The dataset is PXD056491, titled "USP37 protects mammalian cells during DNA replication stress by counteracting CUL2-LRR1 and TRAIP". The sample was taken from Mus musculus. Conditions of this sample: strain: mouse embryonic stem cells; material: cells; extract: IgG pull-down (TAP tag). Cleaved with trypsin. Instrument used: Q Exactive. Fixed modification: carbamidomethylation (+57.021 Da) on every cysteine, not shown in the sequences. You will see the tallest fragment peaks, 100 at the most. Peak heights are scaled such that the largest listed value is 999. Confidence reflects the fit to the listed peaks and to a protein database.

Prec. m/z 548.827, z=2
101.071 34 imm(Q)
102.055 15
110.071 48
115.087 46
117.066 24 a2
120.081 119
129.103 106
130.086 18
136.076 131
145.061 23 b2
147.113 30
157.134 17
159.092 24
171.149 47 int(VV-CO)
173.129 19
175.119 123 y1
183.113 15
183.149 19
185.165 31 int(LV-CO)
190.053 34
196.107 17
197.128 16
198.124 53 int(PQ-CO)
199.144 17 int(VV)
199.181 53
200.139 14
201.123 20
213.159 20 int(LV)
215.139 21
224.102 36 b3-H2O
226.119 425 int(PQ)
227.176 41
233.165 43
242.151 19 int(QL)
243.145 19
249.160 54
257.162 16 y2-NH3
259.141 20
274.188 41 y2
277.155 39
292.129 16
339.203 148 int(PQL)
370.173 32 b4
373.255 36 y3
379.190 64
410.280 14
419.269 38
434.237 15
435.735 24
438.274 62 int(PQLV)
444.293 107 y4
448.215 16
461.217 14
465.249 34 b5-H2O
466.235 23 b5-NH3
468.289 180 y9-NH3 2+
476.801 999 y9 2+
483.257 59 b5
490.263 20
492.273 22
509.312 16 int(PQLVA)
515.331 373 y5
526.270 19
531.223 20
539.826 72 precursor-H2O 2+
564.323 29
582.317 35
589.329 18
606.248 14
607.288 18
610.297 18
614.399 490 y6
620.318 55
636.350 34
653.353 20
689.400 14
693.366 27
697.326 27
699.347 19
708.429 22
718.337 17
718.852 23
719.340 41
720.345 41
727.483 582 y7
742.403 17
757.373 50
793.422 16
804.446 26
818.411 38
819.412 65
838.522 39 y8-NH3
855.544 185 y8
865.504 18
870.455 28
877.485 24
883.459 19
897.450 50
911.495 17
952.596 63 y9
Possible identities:
- GSPQLVAAVVR (99%)
PTMs: none
Chemical formula: C48H85N15O14
Monoisotopic mass: 1095.6400 Da
Share of listed intensity explained: 68%
Organism: Mus musculus
Measured neutral mass: 1095.639 Da
Peptide ends: one end was not made by the enzyme
Stretches of unproven order: G1-S2